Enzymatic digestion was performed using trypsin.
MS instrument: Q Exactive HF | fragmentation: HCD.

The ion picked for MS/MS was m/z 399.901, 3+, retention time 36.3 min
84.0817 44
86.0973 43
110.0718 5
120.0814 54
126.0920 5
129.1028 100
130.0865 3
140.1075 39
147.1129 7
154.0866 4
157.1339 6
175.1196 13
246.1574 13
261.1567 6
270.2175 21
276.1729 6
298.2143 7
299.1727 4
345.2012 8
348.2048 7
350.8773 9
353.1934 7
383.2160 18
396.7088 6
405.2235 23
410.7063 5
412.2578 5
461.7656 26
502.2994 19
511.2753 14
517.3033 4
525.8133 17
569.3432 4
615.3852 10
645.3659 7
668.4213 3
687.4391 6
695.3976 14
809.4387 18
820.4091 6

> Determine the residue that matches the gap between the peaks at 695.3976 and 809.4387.
The gap amounts to 114.0411; the matching residue is asparagine (N) at residue mass 114.0429.

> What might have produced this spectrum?
  FKINK[+56.0262]QHAR, 0.90

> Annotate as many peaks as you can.
m/z 84.0817: Imm-K-NH3
m/z 86.0973: Imm-L/I
m/z 110.0718: Imm-H
m/z 120.0814: Imm-F
m/z 175.1196: y1+
m/z 246.1574: y2+
m/z 276.1729: b2+
m/z 299.1727: internal NK[+56.0262]
m/z 348.2048: y5++
m/z 350.8773: y8+++
m/z 383.2160: y3+
m/z 396.7088: y6-NH3++
m/z 405.2235: y6++
m/z 412.2578: internal INK[+56.0262]
m/z 461.7656: y7++
m/z 511.2753: y4+
m/z 517.3033: y8-NH3++
m/z 525.8133: y8++
m/z 695.3976: y5+
m/z 809.4387: y6+